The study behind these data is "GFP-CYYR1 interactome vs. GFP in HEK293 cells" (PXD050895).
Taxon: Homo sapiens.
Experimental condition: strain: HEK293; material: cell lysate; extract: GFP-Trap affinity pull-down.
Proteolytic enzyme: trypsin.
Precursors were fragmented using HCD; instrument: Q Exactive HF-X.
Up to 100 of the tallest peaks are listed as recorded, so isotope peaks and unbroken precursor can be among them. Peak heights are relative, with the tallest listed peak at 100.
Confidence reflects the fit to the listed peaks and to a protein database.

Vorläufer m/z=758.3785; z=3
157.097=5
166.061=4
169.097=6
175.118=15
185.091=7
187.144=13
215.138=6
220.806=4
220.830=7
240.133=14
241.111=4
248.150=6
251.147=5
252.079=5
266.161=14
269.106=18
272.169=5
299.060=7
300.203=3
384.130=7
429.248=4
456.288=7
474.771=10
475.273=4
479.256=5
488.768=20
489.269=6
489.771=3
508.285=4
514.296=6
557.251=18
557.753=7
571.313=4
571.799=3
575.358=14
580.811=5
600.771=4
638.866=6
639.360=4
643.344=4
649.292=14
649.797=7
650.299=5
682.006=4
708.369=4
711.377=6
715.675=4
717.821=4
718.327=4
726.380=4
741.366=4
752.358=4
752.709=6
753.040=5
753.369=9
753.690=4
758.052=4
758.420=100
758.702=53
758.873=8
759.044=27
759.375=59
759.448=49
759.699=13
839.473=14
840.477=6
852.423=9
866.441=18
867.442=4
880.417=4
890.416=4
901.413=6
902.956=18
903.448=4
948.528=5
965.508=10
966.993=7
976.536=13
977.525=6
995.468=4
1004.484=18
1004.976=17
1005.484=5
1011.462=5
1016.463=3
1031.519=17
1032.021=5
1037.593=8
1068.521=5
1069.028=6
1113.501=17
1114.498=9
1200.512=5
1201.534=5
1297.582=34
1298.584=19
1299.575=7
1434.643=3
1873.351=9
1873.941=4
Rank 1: HKELFALHPSPDEEEPIER (confidence 99%)
Modifications: none; Molecular formula: C101H153N27O33; Monoisotopic mass: 2272.1124 Da; Mass error: +0.6 ppm; Share of listed intensity explained: 34%; Bond coverage: 13 of 18; Protein: Dedicator of cytokinesis protein 7 (DOCK7, Q96N67); Position in protein: 232-250; Measured neutral mass: 2272.114 Da
Fragment annotation: y1 (175.118) | y4 (514.296) | y5 (643.344) | y7 (901.413) | y8 (1016.463) | y9 (1113.501) | y9²⁺ (557.251) | y10 (1200.512) | y10²⁺ (600.771) | y11 (1297.582) | y11²⁺ (649.292) | y12 (1434.643) | y12²⁺ (717.821) | y17²⁺ (1004.484) | y18²⁺ (1068.521) | b2 (266.161) | b4 (508.285) | b6 (726.380) | b7 (839.473) | b8 (976.536) | b8²⁺ (488.768) | b10²⁺ (580.811) | b15²⁺ (880.417) | y17-H2O²⁺ (995.468) | b2-H2O (248.150) | b6-H2O (708.369) | b10-H2O²⁺ (571.799) | precursor-H2O³⁺ (752.358) | precursor-NH3³⁺ (752.709) | b8²⁺ M+1 (489.269) | b8²⁺ M+2 (489.771) | y9²⁺ M+1 (557.753) | y11²⁺ M+1 (649.797) | y11²⁺ M+2 (650.299) | y12²⁺ M+1 (718.327) | precursor-NH3³⁺ M+1 (753.040) | precursor-NH3³⁺ M+2 (753.369) | b7 M+1 (840.477) | y18²⁺ M+1 (1069.028) | y9 M+1 (1114.498) | y11 M+1 (1298.584)
Likely co-fragmented peptide: MHDLNTDQENLVGTHDAPIR (3+), giving b2 (269.106) | b3 (384.130) | y4 (456.288) | y5 (571.313) | y8 (866.441) | y9 (965.508)